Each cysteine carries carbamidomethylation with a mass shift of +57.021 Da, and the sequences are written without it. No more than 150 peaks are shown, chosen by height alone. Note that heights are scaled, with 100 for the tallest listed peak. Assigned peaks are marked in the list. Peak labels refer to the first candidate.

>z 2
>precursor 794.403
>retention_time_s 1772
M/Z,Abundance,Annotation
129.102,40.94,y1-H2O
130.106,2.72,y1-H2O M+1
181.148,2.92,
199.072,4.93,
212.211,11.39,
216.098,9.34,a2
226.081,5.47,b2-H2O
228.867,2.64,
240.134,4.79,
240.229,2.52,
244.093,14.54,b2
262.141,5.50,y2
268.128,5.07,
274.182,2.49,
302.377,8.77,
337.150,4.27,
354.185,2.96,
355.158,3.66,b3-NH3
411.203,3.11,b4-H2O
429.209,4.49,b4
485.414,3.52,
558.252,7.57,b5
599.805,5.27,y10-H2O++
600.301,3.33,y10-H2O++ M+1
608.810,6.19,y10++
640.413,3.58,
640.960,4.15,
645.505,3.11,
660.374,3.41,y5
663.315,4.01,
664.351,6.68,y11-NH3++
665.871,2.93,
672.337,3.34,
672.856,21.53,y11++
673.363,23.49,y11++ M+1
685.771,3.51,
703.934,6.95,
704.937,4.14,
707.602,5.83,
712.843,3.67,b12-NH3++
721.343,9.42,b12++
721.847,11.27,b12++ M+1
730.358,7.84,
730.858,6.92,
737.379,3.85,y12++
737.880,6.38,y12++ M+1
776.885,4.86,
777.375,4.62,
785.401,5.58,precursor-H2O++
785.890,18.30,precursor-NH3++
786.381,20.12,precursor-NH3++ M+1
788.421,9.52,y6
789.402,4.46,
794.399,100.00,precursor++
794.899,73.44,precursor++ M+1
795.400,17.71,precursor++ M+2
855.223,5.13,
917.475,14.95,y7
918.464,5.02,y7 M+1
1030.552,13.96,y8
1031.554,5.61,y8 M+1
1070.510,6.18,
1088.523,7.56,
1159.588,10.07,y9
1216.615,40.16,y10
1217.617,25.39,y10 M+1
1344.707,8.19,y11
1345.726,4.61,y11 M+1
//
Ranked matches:
1) NEKGEIEQERIDK (confidence 50%)
2) NEKGEIEQERLDK (confidence 50%)
Neutral mass: 1586.791 Da

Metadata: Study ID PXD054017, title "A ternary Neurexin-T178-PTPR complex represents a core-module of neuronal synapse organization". Organisms in this study: Mus musculus and Rattus norvegicus. The sample: material: brain membrane fraction; treatment: none (input membranes); method: Q Exactive HF-X, HCD top25. Enzyme: trypsin. The fragmentation method was HCD.